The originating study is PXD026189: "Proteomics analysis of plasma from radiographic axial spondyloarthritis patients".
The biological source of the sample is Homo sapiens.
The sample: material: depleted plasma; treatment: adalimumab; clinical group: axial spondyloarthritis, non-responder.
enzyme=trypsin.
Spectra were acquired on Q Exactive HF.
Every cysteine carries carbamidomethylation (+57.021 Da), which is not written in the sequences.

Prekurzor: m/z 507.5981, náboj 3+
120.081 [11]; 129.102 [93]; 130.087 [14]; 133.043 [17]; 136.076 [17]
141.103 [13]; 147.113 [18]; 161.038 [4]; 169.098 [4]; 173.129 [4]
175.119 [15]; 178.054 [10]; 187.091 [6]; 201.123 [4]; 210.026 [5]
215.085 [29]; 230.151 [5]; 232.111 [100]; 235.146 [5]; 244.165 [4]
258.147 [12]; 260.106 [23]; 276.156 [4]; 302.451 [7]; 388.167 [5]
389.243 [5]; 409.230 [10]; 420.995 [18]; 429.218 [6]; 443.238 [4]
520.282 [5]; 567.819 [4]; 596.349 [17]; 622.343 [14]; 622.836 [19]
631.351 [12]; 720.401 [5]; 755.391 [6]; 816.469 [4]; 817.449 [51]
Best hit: CVQSTKPSLMIQ(deam)K - 0.99
Molecular formula: C64H113N17O21S2 | Precursor mass error: -0.9 ppm | Intensity explained: 70% | Bonds covered: 8 of 12 | Neutral mass: 1519.772 Da | Stretches of unproven order: C1-V2, S4-K6, S8-L9
Ion assignments:
129.10  y1-H2O
130.09  y1-NH3
133.04  a1
147.11  y1
173.13  int. SL-CO
201.12  int. SL
230.15  int. TK
232.11  a2
258.15  y2-H2O
260.11  b2
276.16  y2
388.17  b3
389.24  y3
409.23  y7++
429.22  int. PSLM
520.28  y4
622.34  y11-H2O++
622.84  y11-NH3++
631.35  y11++
720.40  y6
817.45  y7